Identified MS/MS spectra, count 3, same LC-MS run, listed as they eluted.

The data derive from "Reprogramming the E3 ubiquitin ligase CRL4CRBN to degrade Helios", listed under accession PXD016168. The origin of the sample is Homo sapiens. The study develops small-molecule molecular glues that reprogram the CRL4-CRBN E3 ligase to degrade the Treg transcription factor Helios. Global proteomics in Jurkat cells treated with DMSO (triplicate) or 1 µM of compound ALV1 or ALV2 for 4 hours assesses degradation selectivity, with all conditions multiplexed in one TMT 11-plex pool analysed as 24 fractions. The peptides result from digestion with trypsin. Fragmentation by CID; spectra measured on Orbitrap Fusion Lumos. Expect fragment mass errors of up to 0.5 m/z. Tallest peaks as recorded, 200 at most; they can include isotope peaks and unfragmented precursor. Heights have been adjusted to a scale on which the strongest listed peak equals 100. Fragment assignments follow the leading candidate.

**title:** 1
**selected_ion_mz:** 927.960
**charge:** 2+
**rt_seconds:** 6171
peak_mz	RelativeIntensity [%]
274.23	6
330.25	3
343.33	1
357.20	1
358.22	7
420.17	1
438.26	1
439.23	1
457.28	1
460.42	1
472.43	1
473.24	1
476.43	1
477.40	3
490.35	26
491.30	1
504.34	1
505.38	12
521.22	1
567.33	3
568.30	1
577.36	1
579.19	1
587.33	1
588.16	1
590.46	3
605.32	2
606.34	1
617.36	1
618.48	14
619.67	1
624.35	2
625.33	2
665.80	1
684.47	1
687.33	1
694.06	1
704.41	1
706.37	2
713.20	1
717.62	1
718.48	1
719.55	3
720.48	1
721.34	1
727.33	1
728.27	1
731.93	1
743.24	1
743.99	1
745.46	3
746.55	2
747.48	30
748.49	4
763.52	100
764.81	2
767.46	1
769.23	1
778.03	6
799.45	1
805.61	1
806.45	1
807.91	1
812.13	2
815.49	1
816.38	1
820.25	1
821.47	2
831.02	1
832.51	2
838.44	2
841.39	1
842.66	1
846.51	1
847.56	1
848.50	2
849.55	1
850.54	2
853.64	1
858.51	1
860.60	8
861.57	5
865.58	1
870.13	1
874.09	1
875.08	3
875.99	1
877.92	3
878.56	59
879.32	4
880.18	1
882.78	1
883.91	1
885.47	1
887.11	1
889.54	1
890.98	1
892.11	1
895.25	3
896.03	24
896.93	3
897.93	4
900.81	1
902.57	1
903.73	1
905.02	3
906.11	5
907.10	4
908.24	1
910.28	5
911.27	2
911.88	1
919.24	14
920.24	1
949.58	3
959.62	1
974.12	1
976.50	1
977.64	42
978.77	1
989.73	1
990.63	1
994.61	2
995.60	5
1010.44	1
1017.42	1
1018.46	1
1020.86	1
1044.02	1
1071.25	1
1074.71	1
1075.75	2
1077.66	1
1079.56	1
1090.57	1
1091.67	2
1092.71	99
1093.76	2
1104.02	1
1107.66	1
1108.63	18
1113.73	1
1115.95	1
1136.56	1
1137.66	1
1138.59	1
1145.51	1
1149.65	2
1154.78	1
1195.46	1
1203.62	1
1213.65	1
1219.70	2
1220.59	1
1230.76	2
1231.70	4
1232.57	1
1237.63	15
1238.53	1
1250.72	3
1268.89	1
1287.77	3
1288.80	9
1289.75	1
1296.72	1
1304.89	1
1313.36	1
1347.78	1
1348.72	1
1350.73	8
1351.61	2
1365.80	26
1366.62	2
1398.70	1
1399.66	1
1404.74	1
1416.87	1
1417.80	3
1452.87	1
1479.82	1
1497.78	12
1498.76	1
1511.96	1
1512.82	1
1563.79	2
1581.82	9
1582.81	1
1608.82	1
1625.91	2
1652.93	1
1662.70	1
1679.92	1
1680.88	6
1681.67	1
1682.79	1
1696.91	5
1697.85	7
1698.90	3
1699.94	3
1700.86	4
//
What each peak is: 274.23 y2 +VR, 490.35 y4 +SE, 763.52 y7 +GTD, 1108.63 y10 +MVN(deam), 1237.63 y11 +E, 1350.73 y12 +I, 1497.78 y13 +F, 358.22 b1 +(tmt)-Q, 505.38 b2 +F, 618.48 b3 +I, 747.48 b4 +E, 1092.71 b7 +MVN(deam), 1250.72 b9 +GT, 1365.80 b10 +D, 1581.82 b12 +SE, 1680.88 b13 +V, 745.46 y7-H2O, 1219.70 y11-H2O, 1563.79 b12-H2O, 330.25 a1, 477.40 a2, 590.46 a3, 719.55 a4, 850.54 a5, 949.58 a6, 878.56 b5 or y8, 977.64 b6 or y9, 919.24 precursor-H2O^2+, 491.30 y4 13C, 619.67 b3 13C, 748.49 b4 13C, 1093.76 b7 13C, 1220.59 y11-H2O 13C, 1238.53 y11 13C, 1351.61 y12 13C, 1366.62 b10 13C, 1498.76 y13 13C, 1582.81 b12 13C
Peptide matches:
1. (tmt)-QFIEMVN(deam)GTDSEVR, probability 99%
Theoretical neutral mass: 1853.9032 Da
Organism: Homo sapiens
Measured neutral mass: 1853.905 Da
Stretches of unproven order: M5-N7, G8-T9, S11-E12

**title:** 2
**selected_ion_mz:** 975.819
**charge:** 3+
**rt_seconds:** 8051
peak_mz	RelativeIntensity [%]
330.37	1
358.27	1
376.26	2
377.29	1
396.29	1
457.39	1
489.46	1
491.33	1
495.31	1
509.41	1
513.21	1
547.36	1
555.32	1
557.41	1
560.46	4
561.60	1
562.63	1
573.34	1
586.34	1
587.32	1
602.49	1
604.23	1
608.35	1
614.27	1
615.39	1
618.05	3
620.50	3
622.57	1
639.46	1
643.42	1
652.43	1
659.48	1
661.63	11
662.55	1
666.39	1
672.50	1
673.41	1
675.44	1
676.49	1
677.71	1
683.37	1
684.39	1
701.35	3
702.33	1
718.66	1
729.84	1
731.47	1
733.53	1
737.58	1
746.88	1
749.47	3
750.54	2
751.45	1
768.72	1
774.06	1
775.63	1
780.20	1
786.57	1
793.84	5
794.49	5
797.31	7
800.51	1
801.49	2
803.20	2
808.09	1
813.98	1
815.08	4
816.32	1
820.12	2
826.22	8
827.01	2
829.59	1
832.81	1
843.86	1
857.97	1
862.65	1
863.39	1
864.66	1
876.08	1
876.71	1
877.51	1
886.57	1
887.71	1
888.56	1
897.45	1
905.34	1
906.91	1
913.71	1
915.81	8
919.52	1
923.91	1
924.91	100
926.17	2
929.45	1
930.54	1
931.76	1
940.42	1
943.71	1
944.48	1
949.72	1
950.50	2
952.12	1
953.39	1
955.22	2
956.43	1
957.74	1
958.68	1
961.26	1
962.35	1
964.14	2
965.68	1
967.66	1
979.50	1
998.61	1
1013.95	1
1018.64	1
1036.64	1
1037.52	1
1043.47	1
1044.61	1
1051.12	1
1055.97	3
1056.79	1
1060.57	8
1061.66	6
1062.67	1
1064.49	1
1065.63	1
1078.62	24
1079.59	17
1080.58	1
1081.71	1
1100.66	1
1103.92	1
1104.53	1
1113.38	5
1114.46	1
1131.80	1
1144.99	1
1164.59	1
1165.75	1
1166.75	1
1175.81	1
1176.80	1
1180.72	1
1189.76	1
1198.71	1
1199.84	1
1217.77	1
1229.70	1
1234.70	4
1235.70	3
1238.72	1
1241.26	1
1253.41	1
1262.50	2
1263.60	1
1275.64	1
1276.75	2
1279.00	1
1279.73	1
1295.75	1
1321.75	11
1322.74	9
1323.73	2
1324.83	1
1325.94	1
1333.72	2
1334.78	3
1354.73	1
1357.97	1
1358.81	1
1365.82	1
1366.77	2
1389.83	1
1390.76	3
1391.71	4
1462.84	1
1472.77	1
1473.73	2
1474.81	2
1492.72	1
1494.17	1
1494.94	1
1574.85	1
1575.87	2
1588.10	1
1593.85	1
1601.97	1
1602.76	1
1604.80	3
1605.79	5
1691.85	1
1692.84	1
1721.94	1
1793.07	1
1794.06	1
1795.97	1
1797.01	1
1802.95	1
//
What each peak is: 620.50 y3 +EDK(tmt), 749.47 y4 +E, 1234.70 y9, 618.05 y9^2+, 1321.75 y10 +S, 661.63 y10^2+, 797.31 y13^2+ +GTI, 924.91 y16^2+ +PSA, 1113.38 y19^2+ +DYV, 701.35 b7, 1078.62 b10 +DYV, 1333.72 b13 +PSA, 1390.76 b14 +G, 1604.80 b16 +TI, 803.20 b16^2+, 1060.57 b10-H2O, 702.33 b7 13C, 750.54 y4 13C, 1061.66 b10-H2O 13C, 1079.59 b10 13C, 1235.70 y9 13C, 1322.74 y10 13C
Peptide matches:
1. TEATQGLDYVPSAGTISPTSSLEEDK(tmt), probability 98%
Theoretical neutral mass: 2924.4341 Da
Organism: Homo sapiens
Measured neutral mass: 2924.435 Da
Stretches of unproven order: T1-L7, D8-V10, P11-A13, T15-I16, P18-L22, E24-K26

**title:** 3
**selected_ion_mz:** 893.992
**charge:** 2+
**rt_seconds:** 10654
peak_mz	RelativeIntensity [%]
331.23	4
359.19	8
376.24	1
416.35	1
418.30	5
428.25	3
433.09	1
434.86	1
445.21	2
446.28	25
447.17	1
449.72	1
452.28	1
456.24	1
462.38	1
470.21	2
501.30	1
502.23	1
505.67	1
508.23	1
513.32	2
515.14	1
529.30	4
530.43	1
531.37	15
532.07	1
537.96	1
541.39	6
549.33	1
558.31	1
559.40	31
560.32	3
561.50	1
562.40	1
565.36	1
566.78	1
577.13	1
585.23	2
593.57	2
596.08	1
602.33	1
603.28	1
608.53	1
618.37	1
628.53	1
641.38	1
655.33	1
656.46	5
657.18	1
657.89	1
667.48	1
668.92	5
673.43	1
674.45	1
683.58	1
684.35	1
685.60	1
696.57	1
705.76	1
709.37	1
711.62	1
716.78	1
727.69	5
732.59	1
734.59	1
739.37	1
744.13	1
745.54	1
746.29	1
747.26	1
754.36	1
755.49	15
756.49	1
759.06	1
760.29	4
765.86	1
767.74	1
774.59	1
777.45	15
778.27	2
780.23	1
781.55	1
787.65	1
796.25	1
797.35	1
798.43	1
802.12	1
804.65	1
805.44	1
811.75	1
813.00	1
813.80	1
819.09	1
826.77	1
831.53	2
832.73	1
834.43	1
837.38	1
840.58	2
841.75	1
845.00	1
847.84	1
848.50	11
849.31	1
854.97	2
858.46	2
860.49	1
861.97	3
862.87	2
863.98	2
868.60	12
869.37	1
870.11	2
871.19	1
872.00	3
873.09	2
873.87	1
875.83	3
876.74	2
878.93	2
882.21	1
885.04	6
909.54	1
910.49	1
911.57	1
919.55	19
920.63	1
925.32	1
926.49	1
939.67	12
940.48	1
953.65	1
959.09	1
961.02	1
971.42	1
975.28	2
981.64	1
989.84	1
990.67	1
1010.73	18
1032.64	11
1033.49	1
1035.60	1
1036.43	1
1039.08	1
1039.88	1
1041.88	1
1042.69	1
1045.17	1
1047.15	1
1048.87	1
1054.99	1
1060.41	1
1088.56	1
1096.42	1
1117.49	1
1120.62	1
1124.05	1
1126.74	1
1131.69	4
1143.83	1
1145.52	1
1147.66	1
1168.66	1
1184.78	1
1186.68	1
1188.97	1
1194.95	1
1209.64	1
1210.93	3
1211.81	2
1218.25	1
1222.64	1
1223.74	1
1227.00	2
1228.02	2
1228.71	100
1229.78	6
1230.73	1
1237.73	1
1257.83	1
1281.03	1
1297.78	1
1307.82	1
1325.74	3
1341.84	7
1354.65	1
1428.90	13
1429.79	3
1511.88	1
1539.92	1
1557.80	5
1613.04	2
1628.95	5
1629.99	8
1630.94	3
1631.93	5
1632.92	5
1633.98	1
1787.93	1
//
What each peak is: 777.45 y6, 848.50 y7 +A, 919.55 y8 +A, 1032.64 y9 +I, 1131.69 y10 +V, 1228.71 y11 +P, 1341.84 y12 +L, 1428.90 y13 +S, 359.19 b1 +(tmt)-E, 446.28 b2 +S, 559.40 b3 +L, 656.46 b4 +P, 755.49 b5 +V, 868.60 b6 +I, 939.67 b7 +A, 1010.73 b8 +A, 1325.74 b11 +PSM, 1613.04 b13 +WT, 445.21 y3-NH3, 428.25 b2-H2O, 541.39 b3-H2O, 331.23 a1, 418.30 a2, 531.37 a3, 840.58 a6, 885.04 precursor-H2O^2+, 447.17 b2 13C, 560.32 b3 13C, 756.49 b5 13C, 778.27 y6 13C, 849.31 y7 13C, 920.63 y8 13C, 940.48 b7 13C, 1033.49 y9 13C, 1229.78 y11 13C, 1429.79 y13 13C
Peptide matches:
1. (tmt)-ESLPVIAAPSMWTR, probability 99%
Theoretical neutral mass: 1785.9650 Da
Organism: Homo sapiens
Measured neutral mass: 1785.969 Da
Stretches of unproven order: P9-M11, W12-T13